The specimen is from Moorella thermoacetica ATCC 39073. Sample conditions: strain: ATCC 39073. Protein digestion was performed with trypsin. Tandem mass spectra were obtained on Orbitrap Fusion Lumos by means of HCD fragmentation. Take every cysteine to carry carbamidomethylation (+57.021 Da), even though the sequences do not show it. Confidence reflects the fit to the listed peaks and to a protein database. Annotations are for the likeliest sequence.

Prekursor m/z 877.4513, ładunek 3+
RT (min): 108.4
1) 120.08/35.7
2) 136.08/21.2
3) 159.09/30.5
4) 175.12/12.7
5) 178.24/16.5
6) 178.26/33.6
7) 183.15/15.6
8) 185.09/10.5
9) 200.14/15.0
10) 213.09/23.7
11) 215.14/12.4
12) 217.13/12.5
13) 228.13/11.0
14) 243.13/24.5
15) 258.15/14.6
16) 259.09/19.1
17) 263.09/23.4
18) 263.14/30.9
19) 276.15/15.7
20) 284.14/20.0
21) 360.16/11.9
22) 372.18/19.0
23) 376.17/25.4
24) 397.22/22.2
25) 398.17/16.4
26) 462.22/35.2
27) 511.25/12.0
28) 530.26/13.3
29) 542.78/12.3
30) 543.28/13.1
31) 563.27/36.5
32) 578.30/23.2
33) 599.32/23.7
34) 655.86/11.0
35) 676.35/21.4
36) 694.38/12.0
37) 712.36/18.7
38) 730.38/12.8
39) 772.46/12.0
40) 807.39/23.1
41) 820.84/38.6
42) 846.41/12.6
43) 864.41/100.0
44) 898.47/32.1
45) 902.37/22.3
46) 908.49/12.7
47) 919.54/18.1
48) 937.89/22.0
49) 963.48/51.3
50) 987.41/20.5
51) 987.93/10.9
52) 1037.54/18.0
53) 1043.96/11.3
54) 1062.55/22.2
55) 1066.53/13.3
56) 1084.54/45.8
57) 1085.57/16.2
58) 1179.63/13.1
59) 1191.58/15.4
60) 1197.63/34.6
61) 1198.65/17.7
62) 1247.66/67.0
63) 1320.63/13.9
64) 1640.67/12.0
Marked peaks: 276.15 = y2+ +EK, 462.22 = y4+ +GE, 563.27 = y5+ +T, 676.35 = y6+ +L, 807.39 = y7+ +M, 864.41 = y8+ +G, 963.48 = y9+ +V, 1062.55 = y10+ +V, 1191.58 = y11+ +E, 1320.63 = y12+ +E, 730.38 = b9+, 898.47 = b11+ +PA, 1084.54 = b12+ +W, 1197.63 = b13+ +I, 258.15 = y2-H2O+, 846.41 = y8-H2O+, 712.36 = b9-H2O+, 1066.53 = b12-H2O+, 1179.63 = b13-H2O+, 372.18 = int IEE, 159.09 = W immonium
Suggested sequence: VGVTGGASTPAWIIEEVVGMLTGEEK
Probability correct: 0.99
Competing matches: nothing close
PTMs: none
Explained intensity: 41%
Backbone bonds with an ion: 14 of 25
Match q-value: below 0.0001
Neutral mass: 2629.332 Da